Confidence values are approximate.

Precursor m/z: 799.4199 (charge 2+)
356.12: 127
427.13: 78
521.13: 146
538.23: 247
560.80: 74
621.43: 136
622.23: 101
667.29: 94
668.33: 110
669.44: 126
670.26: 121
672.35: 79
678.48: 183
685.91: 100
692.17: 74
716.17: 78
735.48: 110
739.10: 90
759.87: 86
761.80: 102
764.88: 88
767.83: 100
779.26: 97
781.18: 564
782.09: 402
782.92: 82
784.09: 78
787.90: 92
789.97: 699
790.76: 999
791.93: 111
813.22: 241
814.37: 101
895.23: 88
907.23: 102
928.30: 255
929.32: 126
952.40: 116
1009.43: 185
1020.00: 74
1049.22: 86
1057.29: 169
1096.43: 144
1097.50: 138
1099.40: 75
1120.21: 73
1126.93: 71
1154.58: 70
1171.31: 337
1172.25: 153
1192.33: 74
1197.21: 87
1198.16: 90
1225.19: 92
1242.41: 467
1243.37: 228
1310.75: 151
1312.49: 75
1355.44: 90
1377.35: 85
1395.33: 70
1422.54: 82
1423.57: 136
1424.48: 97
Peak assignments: 356.12 is b3 | 427.13 is b4 | 521.13 is y4-17 | 538.23 is y4 | 678.48 is y11^2 | 789.97 is parent-18^2 | 813.22 is y6 | 814.37 is y6 iso1 | 928.30 is y7 | 929.32 is y7 iso1 | 1057.29 is y8 | 1154.58 is y9-17 | 1171.31 is y9 | 1172.25 is y9 iso1 | 1197.21 is b10 | 1242.41 is y10 | 1243.37 is y10 iso1 | 1355.44 is y11 | 1423.57 is b12 | 1424.48 is b12 iso1
Top candidate: [+42.0106]-SLIANEDFQHILR
How sure: very strong
Lower-ranked matches: nothing close
Chemical formula: C71H112N20O22; Calculated monoisotopic mass: 1596.8260 Da; Matched intensity: 40%; Backbone bonds with an ion: 9 of 12; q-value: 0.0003; Neutral mass: 1596.825 Da; Residues the ladder does not order: S1-L2, F8-Q9

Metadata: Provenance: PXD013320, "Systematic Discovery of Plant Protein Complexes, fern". This sample is of Ceratopteris richardii origin. Frozen fronds powdered, extracted in Tris/NaCl/NP40 buffer, fractionated by SEC (BioSep SEC-s4000), SP3 bead digestion with trypsin, C18 desalting, Orbitrap Fusion data-dependent CID, 75 min gradient. Experimental condition: run type: fraction series; material: frond extract; extract: native extract, size exclusion chromatography. The proteins had been digested by trypsin. Run on Orbitrap Fusion. Expect fragment mass errors of up to 0.5 m/z.